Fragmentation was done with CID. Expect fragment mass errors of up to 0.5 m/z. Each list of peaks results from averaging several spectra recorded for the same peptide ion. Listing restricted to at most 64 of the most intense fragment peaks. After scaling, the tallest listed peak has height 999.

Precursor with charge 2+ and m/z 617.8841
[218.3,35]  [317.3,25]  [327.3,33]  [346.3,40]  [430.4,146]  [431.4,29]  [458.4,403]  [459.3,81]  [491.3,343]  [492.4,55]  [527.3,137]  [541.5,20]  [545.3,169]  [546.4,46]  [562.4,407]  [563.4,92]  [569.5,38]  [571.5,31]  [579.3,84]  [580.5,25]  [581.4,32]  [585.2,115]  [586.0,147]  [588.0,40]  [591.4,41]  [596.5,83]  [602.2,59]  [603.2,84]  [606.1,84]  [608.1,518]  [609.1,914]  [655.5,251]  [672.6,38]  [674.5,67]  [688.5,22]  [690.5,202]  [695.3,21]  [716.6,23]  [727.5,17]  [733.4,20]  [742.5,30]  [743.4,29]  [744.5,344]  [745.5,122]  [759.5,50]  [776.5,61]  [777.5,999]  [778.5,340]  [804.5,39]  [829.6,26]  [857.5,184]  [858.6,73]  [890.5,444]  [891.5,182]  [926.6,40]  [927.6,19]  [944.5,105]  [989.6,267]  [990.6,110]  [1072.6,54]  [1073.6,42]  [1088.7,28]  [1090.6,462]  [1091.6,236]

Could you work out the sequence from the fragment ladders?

For precursor m/z 617.8841 and charge 2+: neutral mass 1233.754 Da.

y ladder (C-terminus first), start = water + proton (19.018):
y ion 491.3: +472.3 = residues not identified by this step
y ion 562.4: +71.1 = A
y ion 690.5: +128.1 = Q
y ion 777.5: +87.0 = S
y ion 890.5: +113.0 = L/I
y ion 989.6: +99.1 = V
Last y ion to MH+: 245.2 = T with the terminal +144.10

The b ladder begins at 1.007 (a proton) and is read from the N-terminus:
b ion 458.4: +457.4 = residues not identified by this step
b ion 545.3: +86.9 = S
b ion 744.5: +199.2 = a gap, perhaps A + Q
b ion 857.5: +113.0 = L/I
b ion 944.5: +87.0 = S
Delta mass, final b ion to full peptide (MH+ minus water): 272.3 = K(+144.10)

Result: (+144.10)-TVISQALSK(+144.10), 1233.754 Da (calculated). These steps cannot tell L from I.

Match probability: 0.99
Peak assignments:
mz,ion
777.5,y6+
609.1,p-H2O++
890.5,y7+
562.4,y4+
458.4,b3+
744.5,b6+
491.3,y3+
778.5,y6+ isotope
989.6,y8+
655.5,b5-H2O+
690.5,y5+
857.5,b7+
891.5,y7+ isotope
545.3,b4+
430.4,a3+
527.3,b4-H2O+
745.5,b6+ isotope
990.6,y8+ isotope
944.5,b8+
563.4,y4+ isotope
459.3,b3+ isotope
858.6,b7+ isotope
492.4,y3+ isotope
759.5,y6-H2O+
546.4,b4+ isotope
926.6,b8-H2O+
672.6,y5-H2O+
218.3,a1+
327.3,b2-H2O+
829.6,a7+
317.3,a2+
716.6,a6+
727.5,b6-NH3+